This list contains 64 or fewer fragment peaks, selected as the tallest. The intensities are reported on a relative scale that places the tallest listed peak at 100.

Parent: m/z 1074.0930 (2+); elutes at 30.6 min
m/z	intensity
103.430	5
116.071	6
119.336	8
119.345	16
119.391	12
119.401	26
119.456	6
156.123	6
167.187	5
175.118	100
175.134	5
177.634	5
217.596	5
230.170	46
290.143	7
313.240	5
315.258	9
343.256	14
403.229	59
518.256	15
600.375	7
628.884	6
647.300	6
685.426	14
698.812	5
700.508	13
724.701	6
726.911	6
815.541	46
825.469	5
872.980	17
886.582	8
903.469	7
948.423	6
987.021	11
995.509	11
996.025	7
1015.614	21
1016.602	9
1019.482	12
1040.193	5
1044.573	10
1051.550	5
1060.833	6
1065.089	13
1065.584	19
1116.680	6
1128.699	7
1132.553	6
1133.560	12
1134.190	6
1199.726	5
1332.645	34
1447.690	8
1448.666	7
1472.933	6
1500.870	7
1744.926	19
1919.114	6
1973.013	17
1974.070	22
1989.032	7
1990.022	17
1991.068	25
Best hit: [TMT6plex]-LK[TMT6plex]DAEIAGLMEDLDR
Confidence: 99%
Alternative assignments: nothing close
Modifications: a TMT 6/10/11-plex tag on the N-terminus and a TMT 6/10/11-plex tag on K2; Precursor error: +0.2 ppm; Share of listed intensity explained: 62%; Backbone bonds with an ion: 14 of 14; Source protein: Protein S100-A6 (S100A6, Q98953)
Annotation:
175.118: y1
230.170: cleaved tag
290.143: y2
315.258: a1
343.256: b1
403.229: y3
518.256: y4
600.375: b7 2+
628.884: b8 2+
647.300: y5
685.426: b9 2+
700.508: b2
815.541: b3
872.980: b12 2+
886.582: b4
987.021: b14 2+
1015.614: b5
1019.482: y9
1065.089: p-H2O 2+
1065.584: p-NH3 2+
1128.699: b6
1132.553: y10
1199.726: b7
1332.645: y12
1447.690: y13
1500.870: b10
1744.926: b12

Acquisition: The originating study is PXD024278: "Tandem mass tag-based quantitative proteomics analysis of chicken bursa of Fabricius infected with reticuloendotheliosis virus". This sample is of Gallus gallus origin. Sample conditions: strain: specific-pathogen-free chicken; material: bursa of Fabricius; fraction: 8. The proteins had been digested by trypsin. Instrument: Q Exactive Plus, HCD.